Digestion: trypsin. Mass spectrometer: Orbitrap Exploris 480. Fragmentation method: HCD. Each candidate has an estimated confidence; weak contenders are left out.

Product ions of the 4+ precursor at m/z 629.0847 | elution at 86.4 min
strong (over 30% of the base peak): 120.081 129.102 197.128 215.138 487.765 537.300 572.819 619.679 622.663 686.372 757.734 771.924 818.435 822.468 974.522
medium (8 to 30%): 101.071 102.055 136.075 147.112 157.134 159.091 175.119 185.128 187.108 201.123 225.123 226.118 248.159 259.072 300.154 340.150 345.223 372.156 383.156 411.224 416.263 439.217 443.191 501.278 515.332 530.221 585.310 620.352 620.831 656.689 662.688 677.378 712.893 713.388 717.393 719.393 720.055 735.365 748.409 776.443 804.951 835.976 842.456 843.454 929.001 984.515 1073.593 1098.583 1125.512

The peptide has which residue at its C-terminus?
That is arginine (R).

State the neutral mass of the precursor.
The m/z less the proton mass (1.00728), all multiplied by 4, is 2512.310 Da.

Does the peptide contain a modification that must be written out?
No, nothing to report.

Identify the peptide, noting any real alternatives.
ELDVAEWKGDLLAVGVTEKDVAR (0.99)

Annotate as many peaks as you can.
686.372 y19(3+)
215.138 a2
757.734 y21(3+)
572.819 y11(2+)
974.522 y9
818.435 y7
771.924 y15(2+)
619.679 y17(3+)
487.765 y9(2+)
537.300 y10(2+)
102.055 a1
340.150 b3-H2O
719.393 y20(3+)
835.976 y16(2+)
225.123 b2-H2O
185.128 internal LA
159.091 immonium W
717.393 y6
175.119 y1
300.154 internal VAE
439.217 b4-H2O
662.688 y18(3+)
620.352 y12-H2O(2+)
984.515 y18-H2O(2+)
201.123 internal VT
929.001 y17(2+)
1073.593 y10
1125.512 b10-H2O
157.134 internal LA-CO
345.223 y3

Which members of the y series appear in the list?
y1, y3, y6, y7, y9, y10, y11, y15, y16, y17, y18, y19, y20 and y21.